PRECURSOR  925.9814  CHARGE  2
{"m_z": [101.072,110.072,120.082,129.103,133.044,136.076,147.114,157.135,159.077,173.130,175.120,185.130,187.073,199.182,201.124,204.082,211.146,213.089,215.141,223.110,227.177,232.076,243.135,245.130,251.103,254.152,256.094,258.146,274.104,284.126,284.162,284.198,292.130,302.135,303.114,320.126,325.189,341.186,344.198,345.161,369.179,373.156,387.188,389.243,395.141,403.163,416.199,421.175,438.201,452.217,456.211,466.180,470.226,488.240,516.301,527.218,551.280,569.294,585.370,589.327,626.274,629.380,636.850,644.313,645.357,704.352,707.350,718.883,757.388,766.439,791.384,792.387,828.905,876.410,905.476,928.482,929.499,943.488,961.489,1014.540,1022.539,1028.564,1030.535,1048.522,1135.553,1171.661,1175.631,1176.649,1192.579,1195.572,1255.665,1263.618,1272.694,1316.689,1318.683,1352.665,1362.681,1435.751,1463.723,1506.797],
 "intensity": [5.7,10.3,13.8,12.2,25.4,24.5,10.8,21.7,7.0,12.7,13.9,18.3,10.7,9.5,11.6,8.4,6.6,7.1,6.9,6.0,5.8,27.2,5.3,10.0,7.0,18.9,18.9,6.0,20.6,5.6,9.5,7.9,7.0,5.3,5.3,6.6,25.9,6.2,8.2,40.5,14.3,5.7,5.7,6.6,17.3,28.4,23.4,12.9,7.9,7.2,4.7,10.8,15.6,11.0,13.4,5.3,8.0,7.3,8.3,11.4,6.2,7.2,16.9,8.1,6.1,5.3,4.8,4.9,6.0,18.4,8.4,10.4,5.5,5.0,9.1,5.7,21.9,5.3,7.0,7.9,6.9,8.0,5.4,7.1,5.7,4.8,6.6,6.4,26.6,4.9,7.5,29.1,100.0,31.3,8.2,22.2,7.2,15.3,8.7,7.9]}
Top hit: AIC(cam)AYPFVYHIGNGIR
Probability: 99%
Molecular formula: C86H127N23O21S
Intensity explained: 35%
Backbone bonds with an ion: 10 of 15
Measured neutral mass: 1849.948 Da
Annotated peaks:
imm(H)	110.072
imm(F)	120.082
imm(C(cam))	133.044
imm(Y)	136.076
a2	157.135
y1	175.120
b2	185.130
PFV internal	344.198
b3	345.161
C(cam)AY internal	395.141
b4	416.199
y6	629.380
y11^2	636.850
y7	766.439
y8	929.499
y9	1028.564
y10	1175.631
y11-NH3	1255.665
y11	1272.694
y12	1435.751
y13	1506.797

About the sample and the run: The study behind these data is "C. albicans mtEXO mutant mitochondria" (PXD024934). Taxon: Candida albicans. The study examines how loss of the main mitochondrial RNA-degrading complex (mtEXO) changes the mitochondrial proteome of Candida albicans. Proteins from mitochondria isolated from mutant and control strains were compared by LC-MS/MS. Sample details: material: isolated mitochondria; extract: FASP trypsin digest. Proteins were digested with trypsin. Fragmentation was carried out by HCD, with LTQ Orbitrap Elite as the instrument.